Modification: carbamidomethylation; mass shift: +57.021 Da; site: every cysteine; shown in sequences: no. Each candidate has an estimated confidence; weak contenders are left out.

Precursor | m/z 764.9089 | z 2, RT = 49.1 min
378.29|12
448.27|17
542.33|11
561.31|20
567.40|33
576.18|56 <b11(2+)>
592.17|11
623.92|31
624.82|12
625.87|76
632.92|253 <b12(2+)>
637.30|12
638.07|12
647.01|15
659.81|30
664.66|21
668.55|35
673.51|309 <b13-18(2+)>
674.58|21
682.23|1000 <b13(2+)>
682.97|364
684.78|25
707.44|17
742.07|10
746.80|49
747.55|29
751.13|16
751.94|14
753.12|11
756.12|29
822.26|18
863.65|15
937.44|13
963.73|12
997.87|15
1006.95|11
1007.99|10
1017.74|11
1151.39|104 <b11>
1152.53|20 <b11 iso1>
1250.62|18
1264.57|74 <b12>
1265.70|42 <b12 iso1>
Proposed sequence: HTDVINAADTILVF
Est. probability: 0.99
Modified residues: none
Molecular formula: C69H109N17O22
Monoisotopic mass: 1527.7933 Da
Source protein: 5,10-methylene tetrahydromethanopterin reductase (ACWI_34500, A0A1F2PDL1)
Cleavage: one end was not made by the enzyme

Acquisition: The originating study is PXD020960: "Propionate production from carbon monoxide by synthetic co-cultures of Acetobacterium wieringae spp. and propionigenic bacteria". Species in the dataset: Acetobacterium wieringae and Anaerotignum neopropionicum DSM 3847. Sample conditions: strain: Acetobacterium wieringae strain JM + Anaerotignum neopropionicum DSM 3847; material: cell pellet; treatment: carbon monoxide with 20 mM acetate; medium: basal medium with 1 mM formate, 0.1 g/L yeast extract, 20 mM acetate, CO/N2/CO2 (50:30:20) headspace; time: day 15; extract: SDS lysate, in-gel trypsin digest; fraction: gel slice 3. The digesting enzyme was trypsin. Instrument and fragmentation method: LTQ Orbitrap, CID. Low-resolution MS/MS; allow 0.5 m/z on fragment masses.